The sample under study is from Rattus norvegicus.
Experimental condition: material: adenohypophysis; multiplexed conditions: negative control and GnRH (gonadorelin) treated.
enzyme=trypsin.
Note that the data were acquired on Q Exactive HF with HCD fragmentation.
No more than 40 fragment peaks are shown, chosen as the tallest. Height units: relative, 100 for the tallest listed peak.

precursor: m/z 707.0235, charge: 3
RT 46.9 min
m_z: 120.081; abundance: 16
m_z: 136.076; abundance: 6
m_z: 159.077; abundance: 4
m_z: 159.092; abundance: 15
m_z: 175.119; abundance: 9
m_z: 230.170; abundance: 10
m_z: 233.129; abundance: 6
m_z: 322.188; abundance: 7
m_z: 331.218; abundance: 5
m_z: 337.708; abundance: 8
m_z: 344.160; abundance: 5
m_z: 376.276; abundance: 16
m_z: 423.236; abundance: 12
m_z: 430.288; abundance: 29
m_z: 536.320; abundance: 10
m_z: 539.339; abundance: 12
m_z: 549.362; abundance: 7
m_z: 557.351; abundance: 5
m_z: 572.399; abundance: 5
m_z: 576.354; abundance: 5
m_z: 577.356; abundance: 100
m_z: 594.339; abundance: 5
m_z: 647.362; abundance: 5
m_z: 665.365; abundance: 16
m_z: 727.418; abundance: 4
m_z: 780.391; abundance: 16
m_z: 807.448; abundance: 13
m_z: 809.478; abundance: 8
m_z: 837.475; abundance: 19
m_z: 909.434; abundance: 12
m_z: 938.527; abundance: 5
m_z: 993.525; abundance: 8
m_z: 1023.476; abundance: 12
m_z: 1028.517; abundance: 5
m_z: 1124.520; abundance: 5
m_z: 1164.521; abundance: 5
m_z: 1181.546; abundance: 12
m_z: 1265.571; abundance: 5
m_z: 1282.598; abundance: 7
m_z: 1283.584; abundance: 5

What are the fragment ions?
m/z 175.119: y1+ +R
m/z 322.188: y2+ +F
m/z 423.236: y3+ +T
m/z 536.320: y4+ +L
m/z 665.365: y5+ +E
m/z 780.391: y6+ +D
m/z 909.434: y7+ +E
m/z 1023.476: y8+ +N
m/z 1124.520: y9+ +T
m/z 1181.546: y10+ +G
m/z 1282.598: y11+ +T
m/z 331.218: b1+ +(+229.16)-T
m/z 430.288: b2+ +V
m/z 577.356: b3+ +F
m/z 837.475: b5+ +PY
m/z 938.527: b6+ +T
m/z 1164.521: y10-NH3+
m/z 1265.571: y11-NH3+
m/z 549.362: a3+
m/z 809.478: a5+
m/z 159.077: int TG
m/z 120.081: immonium F
m/z 136.076: immonium Y
m/z 230.170: cleaved tag

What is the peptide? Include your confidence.
(+229.16)-TVFPYTGTNEDELTFR
Match confidence: 0.99